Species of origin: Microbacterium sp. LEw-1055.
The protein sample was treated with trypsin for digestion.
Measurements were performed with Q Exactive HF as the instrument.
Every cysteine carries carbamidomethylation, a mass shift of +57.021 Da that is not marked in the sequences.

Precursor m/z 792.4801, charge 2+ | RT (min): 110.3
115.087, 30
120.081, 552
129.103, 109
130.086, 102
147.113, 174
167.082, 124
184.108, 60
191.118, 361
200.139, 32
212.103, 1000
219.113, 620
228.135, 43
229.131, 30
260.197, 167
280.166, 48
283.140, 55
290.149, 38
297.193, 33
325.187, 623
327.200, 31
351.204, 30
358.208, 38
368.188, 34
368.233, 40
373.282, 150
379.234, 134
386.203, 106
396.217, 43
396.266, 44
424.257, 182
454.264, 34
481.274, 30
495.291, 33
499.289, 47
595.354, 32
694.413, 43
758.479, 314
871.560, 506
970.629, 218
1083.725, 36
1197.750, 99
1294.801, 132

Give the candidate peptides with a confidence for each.
FAAPNLVLGNTILLK
Confidence: 0.99

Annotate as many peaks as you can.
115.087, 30 unknown
120.081, 552 immonium F
129.103, 109 y1-18
130.086, 102 y1-17
147.113, 174 y1
167.082, 124 unknown
184.108, 60 internal PN-28
191.118, 361 a2
200.139, 32 internal NL-28
212.103, 1000 internal PN
219.113, 620 b2
228.135, 43 internal NL
229.131, 30 unknown
260.197, 167 y2
280.166, 48 unknown
283.140, 55 internal APN
290.149, 38 b3
297.193, 33 unknown
325.187, 623 internal PNL
327.200, 31 internal NLV
351.204, 30 unknown
358.208, 38 unknown
368.188, 34 unknown
368.233, 40 unknown
373.282, 150 y3
379.234, 134 unknown
386.203, 106 internal LGNT
396.217, 43 unknown
396.266, 44 unknown
424.257, 182 internal PNLV
454.264, 34 unknown
481.274, 30 unknown
495.291, 33 unknown
499.289, 47 unknown
595.354, 32 unknown
694.413, 43 unknown
758.479, 314 y7
871.560, 506 y8
970.629, 218 y9
1083.725, 36 y10
1197.750, 99 y11
1294.801, 132 y12

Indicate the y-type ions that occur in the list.
y1, y2, y3, y7, y8, y9, y10, y11 and y12.

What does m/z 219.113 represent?
m/z 219.113 is identified as b2, representing the first 2 residues (FA), charge 1+.

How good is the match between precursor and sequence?
theoretical_mz=792.4796; error=+0.6 ppm.